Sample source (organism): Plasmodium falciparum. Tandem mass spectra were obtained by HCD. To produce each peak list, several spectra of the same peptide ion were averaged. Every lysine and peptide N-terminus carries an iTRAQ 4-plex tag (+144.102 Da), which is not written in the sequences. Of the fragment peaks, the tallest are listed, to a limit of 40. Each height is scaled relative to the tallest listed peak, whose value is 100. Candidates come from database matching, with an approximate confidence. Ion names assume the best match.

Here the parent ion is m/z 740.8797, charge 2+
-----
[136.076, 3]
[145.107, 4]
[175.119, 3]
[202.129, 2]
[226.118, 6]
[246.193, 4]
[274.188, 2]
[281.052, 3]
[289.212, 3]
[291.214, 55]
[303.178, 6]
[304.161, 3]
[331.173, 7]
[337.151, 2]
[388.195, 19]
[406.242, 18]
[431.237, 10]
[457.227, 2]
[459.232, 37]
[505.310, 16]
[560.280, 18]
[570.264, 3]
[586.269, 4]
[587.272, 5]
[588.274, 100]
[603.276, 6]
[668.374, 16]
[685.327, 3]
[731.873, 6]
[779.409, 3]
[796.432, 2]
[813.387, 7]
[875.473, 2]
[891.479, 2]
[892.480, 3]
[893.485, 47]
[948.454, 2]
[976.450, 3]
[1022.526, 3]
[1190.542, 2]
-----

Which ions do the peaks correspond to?
291.214 y(1), 406.242 y(2), 505.310 y(3), 668.374 y(4), 796.432 y(5), 893.485 y(6), 1022.526 y(7), 202.129 b(1), 331.173 b(2), 388.195 b(3), 459.232 b(4), 588.274 b(5), 685.327 b(6), 813.387 b(7), 976.450 b(8), 1190.542 b(10), 274.188 y(1)-NH3, 779.409 y(5)-NH3, 875.473 y(6)-H2O, 570.264 b(5)-H2O, 303.178 a(2), 431.237 a(4), 560.280 a(5), 948.454 a(8), 731.873 prec-H2O²⁺, 226.118 internal PQ, 603.276 internal PQYVD, 136.076 Imm-Y, 145.107 cleaved tag

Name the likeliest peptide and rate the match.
{"GEGAEPQYVDK": "99%"}

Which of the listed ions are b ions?
b1, b2, b3, b4, b5, b6, b7, b8 and b10.